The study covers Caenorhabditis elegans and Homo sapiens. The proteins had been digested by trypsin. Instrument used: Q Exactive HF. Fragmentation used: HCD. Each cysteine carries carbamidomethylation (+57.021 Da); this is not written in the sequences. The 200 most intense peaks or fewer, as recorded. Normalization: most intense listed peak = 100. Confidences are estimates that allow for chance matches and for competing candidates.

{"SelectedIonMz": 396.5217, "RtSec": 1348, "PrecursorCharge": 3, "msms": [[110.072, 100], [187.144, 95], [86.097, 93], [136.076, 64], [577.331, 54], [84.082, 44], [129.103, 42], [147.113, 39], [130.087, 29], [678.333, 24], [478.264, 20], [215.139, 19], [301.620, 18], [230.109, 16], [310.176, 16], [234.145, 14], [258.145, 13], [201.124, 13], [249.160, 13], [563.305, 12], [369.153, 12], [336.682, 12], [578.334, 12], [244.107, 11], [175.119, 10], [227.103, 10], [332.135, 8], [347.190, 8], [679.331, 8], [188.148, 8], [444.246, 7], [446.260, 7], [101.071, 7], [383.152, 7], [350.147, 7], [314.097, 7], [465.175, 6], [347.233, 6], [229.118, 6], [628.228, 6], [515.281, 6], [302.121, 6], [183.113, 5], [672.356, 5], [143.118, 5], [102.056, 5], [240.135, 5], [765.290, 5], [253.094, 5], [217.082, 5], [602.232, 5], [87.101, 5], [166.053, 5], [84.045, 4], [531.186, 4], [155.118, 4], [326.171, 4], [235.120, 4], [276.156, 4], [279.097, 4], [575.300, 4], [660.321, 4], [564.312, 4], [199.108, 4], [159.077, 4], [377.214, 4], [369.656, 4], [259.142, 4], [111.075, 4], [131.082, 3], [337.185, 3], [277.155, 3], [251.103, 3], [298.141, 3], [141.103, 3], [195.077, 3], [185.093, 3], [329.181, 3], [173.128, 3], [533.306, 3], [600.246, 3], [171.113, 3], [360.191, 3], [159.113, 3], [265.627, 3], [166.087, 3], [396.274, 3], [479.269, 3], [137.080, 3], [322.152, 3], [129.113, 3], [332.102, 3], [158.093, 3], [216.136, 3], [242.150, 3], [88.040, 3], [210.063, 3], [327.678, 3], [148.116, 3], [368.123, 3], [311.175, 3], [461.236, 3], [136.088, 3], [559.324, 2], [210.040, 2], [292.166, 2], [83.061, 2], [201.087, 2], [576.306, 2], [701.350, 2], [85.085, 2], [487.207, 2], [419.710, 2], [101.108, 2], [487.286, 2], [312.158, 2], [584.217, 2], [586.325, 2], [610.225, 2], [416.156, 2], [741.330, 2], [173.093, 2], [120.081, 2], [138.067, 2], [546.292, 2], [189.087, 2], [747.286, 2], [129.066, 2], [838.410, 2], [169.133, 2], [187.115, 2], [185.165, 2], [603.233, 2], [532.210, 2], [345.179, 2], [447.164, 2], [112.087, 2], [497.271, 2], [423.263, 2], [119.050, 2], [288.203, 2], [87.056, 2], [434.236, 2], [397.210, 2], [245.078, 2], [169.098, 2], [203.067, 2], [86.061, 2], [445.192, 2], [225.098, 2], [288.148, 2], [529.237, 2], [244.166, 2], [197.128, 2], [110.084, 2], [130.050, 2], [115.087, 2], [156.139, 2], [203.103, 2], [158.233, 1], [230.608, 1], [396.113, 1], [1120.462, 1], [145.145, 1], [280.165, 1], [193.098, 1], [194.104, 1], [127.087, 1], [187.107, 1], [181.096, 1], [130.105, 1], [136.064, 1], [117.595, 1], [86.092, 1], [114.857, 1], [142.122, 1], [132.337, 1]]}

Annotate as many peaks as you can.
147.113 is y1 +K | 310.176 is y2 +Y | 423.263 is y3 +I | 586.325 is y4 +Y | 701.350 is y5 +D | 838.410 is y6 +H | 419.710 is y6++ | 235.120 is b2 +HP | 350.147 is b3 +D | 487.207 is b4 +H | 244.107 is b4++ | 602.232 is b5 +D | 301.620 is b5++ | 765.290 is b6 +Y | 383.152 is b6++ | 129.103 is y1-H2O | 130.087 is y1-NH3 | 292.166 is y2-H2O | 332.135 is b3-H2O | 584.217 is b5-H2O | 747.286 is b6-H2O | 322.152 is a3 | 368.123 is int. DHD | 416.156 is int. HDY | 465.175 is int. PDHD | 531.186 is int. DHDY | 84.082 is K-NH3 immonium | 86.097 is L/I immonium | 88.040 is D immonium | 101.108 is K immonium | 110.072 is H immonium | 136.076 is Y immonium | 85.085 is K-NH3 immonium isotope | 87.101 is L/I immonium isotope | 111.075 is H immonium isotope | 137.080 is Y immonium isotope | 148.116 is y1 isotope | 302.121 is b5++ isotope | 603.233 is b5 isotope

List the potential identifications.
{"HPDHDYIYK": 0.99}

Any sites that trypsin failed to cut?
Zero missed sites.

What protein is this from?
NADPH--cytochrome P450 reductase (emb-8, Q09590, Caenorhabditis elegans), residues 553 to 561.

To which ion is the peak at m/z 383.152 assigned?
m/z 383.152 represents b6++, namely the first 6 residues (HPDHDY), charge 2+.